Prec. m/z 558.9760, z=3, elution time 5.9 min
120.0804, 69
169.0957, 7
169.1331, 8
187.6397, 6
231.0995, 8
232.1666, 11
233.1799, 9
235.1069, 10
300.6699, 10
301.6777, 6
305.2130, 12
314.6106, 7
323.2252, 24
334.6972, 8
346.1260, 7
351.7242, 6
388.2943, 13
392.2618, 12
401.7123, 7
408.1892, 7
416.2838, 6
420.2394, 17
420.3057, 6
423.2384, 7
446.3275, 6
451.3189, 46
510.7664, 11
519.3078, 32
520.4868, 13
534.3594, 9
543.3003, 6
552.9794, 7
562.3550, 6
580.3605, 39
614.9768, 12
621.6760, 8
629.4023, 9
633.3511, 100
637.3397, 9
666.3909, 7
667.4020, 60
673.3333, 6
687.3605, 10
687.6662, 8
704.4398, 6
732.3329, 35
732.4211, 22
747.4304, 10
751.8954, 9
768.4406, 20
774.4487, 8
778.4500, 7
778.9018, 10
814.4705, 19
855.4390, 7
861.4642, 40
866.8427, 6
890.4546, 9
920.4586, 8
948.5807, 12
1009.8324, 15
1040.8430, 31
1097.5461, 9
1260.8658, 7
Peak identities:
120.0804 → Imm-F
235.1069 → internal-FS
305.2130 → intact tag
420.2394 → b(1)
451.3189 → y(1)
519.3078 → b(2)
552.9794 → precursor-H2O³⁺
562.3550 → y(2)-H2O
580.3605 → y(2)
633.3511 → b(3)
667.4020 → y(3)
732.4211 → b(4)
814.4705 → y(4)
861.4642 → b(5)
Peptide: (tmtpro)-DVNVEFSEK(tmtpro)
Assignment confidence: 0.99
Formula: C62[13C]14H121N13[15N]4O24
Theoretical neutral mass: 1673.9121 Da
Explained intensity: 49%
Cleavages seen: 8 of 8
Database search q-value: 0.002
Protein's organism: Homo sapiens
Precursor neutral mass: 1673.906 Da
Order taken from the database: none

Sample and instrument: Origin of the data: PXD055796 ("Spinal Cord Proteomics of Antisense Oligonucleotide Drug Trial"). Biological source: Homo sapiens. Sample conditions: run type: fraction series; material: spinal cord tissue; extract: high-pH reversed-phase peptide fraction; fraction: 62. Protease for the digest: trypsin. MS/MS on Orbitrap Astral, fragmentation by HCD.